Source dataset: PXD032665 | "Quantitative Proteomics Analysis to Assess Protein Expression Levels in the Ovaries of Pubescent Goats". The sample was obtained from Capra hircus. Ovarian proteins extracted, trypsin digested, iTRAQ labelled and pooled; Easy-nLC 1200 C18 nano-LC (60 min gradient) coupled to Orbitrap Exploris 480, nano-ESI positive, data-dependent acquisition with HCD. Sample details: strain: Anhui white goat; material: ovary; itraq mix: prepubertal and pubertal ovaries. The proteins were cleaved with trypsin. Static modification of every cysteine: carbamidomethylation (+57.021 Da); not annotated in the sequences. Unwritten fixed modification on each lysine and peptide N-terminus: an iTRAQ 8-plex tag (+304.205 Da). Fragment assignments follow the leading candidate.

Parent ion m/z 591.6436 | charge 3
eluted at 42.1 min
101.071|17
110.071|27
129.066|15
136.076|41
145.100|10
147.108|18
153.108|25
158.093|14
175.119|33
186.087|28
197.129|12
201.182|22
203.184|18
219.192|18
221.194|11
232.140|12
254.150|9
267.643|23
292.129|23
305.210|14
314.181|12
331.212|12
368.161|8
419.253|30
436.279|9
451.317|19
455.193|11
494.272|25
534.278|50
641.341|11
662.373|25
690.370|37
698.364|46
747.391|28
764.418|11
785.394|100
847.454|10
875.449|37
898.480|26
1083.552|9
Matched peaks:
175.12: y1
232.14: y2
331.21: y3
494.27: y4
641.34: y5
698.36: y6
785.39: y7
898.48: y8
1083.55: y10
419.25: b1
534.28: b2
690.37: b4
747.39: b5
875.45: b6
158.09: y1-NH3
314.18: y3-NH3
662.37: a4
847.45: a6
186.09: int GQ
292.13: int SGF
368.16: int GFY
455.19: int SGFY
101.07: immonium Q
136.08: immonium Y
305.21: whole tag
Best candidate: NDGVGQISGFYVGR, confident, 99%
PTMs: only the fixed ones
Intensity explained: 73%
Bond coverage: 12 of 13
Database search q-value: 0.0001
Order not fixed by the main ion series: G3-V4